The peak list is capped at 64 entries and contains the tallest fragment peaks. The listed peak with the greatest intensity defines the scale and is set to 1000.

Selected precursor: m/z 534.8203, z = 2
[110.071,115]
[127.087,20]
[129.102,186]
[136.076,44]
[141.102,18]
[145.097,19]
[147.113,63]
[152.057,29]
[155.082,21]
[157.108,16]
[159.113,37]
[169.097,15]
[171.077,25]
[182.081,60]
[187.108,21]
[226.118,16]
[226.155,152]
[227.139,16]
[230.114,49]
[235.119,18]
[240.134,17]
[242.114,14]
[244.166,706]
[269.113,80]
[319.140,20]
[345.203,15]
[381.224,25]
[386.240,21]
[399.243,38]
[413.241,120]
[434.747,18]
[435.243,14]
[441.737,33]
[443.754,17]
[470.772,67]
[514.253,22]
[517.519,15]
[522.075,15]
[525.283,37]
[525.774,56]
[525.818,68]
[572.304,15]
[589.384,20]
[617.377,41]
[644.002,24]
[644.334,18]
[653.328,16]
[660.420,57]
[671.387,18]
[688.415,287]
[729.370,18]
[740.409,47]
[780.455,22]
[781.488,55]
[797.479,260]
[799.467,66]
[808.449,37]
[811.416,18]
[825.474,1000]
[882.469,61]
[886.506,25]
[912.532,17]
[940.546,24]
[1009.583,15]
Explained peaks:
mz,ion
110.071,imm(H)
129.102,y1-H2O
136.076,imm(Y)
147.113,y1
226.155,y2-H2O
227.139,y2-NH3
235.119,int. HP
244.166,y2
381.224,y3
413.241,b7++
525.818,p-H2O++
589.384,a5
617.377,b5
660.420,a6
671.387,b6-NH3
688.415,b6
797.479,a7
808.449,b7-NH3
825.474,b7
912.532,y8
Best match: RLAYIAHPK
Estimated confidence: 0.99
Other contenders: none found
Modifications: none; Formula: C50H81N15O11; Error: +1.9 ppm; Explained intensity: 72%; Cleavages seen: 5 of 8; Source protein: Large ribosomal subunit protein eL29 (RPL29, P47914); Location: 95-103; Measured neutral mass: 1067.626 Da

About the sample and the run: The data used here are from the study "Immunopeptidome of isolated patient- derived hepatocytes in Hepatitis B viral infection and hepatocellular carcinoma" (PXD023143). The analysed material came from Homo sapiens. These are peptides measured without any protease digest. How were the spectra acquired? On Orbitrap Fusion Lumos, using HCD.